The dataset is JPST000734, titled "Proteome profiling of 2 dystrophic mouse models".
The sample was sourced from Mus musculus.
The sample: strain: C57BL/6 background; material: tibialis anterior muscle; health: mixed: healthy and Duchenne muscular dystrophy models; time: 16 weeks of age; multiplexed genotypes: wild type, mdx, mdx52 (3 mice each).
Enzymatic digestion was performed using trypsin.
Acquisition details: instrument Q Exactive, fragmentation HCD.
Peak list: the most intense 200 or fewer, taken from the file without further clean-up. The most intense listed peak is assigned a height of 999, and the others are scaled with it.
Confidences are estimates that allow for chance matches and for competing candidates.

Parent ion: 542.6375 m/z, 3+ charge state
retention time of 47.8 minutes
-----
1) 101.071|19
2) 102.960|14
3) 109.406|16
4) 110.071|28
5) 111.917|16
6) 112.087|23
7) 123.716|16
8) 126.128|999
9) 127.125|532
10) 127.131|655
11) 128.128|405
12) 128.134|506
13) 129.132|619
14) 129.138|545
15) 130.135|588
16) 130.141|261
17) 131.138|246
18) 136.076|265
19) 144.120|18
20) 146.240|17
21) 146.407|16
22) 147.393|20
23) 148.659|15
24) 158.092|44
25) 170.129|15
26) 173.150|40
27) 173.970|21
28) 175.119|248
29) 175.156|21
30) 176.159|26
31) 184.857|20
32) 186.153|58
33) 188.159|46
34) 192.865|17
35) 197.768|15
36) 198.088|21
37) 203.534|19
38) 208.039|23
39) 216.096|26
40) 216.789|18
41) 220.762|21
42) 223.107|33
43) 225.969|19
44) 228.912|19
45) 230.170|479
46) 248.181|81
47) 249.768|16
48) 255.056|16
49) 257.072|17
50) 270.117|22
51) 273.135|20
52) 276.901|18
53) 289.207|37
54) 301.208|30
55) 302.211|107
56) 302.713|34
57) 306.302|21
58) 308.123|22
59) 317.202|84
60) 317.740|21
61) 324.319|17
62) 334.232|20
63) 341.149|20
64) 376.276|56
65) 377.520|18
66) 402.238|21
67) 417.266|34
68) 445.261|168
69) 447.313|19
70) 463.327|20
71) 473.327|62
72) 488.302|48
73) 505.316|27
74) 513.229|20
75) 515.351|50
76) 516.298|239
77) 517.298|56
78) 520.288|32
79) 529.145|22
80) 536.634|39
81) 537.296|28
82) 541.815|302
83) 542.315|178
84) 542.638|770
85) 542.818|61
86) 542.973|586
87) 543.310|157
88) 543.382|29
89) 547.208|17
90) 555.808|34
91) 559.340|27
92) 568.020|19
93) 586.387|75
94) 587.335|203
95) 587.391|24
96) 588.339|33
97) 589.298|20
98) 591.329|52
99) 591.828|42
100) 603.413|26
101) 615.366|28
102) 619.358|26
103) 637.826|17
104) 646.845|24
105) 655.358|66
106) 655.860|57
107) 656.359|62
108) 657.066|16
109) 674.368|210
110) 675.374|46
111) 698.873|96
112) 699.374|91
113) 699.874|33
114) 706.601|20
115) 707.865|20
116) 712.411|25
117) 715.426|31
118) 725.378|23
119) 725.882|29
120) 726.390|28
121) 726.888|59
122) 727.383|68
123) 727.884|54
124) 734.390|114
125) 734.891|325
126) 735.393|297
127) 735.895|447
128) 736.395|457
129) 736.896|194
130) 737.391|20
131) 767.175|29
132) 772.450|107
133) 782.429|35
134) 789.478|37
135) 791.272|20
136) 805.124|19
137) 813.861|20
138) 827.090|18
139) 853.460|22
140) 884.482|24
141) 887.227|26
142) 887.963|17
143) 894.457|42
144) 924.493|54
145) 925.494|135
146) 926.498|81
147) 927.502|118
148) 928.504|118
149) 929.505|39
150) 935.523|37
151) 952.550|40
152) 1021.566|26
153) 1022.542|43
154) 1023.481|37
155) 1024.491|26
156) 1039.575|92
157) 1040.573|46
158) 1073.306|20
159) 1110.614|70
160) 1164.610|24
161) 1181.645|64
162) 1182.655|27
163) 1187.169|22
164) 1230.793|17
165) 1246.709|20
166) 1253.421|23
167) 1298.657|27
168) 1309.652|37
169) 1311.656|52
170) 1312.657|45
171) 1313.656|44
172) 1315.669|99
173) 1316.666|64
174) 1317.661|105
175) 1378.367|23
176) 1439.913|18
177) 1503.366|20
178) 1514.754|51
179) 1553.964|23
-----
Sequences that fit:
1. [TMT6plex]-SQAASYGEAK[TMT6plex]R (confident)
Molecular formula: C64[13C]8H118N18[15N]2O22
Monoisotopic mass: 1624.8939 Da
Mass error: -2.0 ppm
Share of listed intensity explained: 64%
Cleavages seen: 9 of 10
From protein: Myomesin 2 (Myom2, Q14BI5)
Location: 91-101
Taxon: Mus musculus
Neutral mass: 1624.891 Da
Order not fixed by the main ion series: A9-K10
Assigned peaks:
- y1+, 175.119
- y3+, 603.413
- y3++, 302.211
- y5+, 789.478
- y6+, 952.550
- y7+, 1039.575
- y7++, 520.288
- y8+, 1110.614
- y8++, 555.808
- y9+, 1181.645
- y9++, 591.329
- y10++, 655.358
- b1+, 317.202
- b2+, 445.261
- b3+, 516.298
- b4+, 587.335
- b5+, 674.368
- b7+, 894.457
- y1-NH3+, 158.092
- y2-NH3+, 515.351
- y3-NH3+, 586.387
- y4-NH3+, 715.426
- y5-NH3+, 772.450
- y6-NH3+, 935.523
- y7-H2O+, 1021.566
- y7-NH3+, 1022.542
- y9-NH3+, 1164.610
- y10-NH3++, 646.845
- a1+, 289.207
- a2+, 417.266
- a3+, 488.302
- a4+, 559.340
- p-H2O+++, 536.634
- p+++, 542.638
- internal SYG, 308.123
- internal GEAK[TMT6plex], 615.366
- imm(Q), 101.071
- imm(R-NH3), 112.087
- imm(Y), 136.076
- cleaved tag, 230.170
- reporter, 126.128
- reporter, 127.125
- reporter, 127.131
- reporter, 128.128
- reporter, 128.134
- reporter, 129.132
- reporter, 129.138
- reporter, 130.135
- reporter, 130.141
- reporter, 131.138
- y3++ isotope, 302.713
- b3+ isotope, 517.298
- p+++ isotope, 542.973
- p+++ 2nd isotope, 543.310
- y3-NH3+ isotope, 587.391
- b4+ isotope, 588.339
- y9++ isotope, 591.828
- y10++ isotope, 655.860
- y10++ 2nd isotope, 656.359
- b5+ isotope, 675.374
- y7+ isotope, 1040.573
- y9+ isotope, 1182.655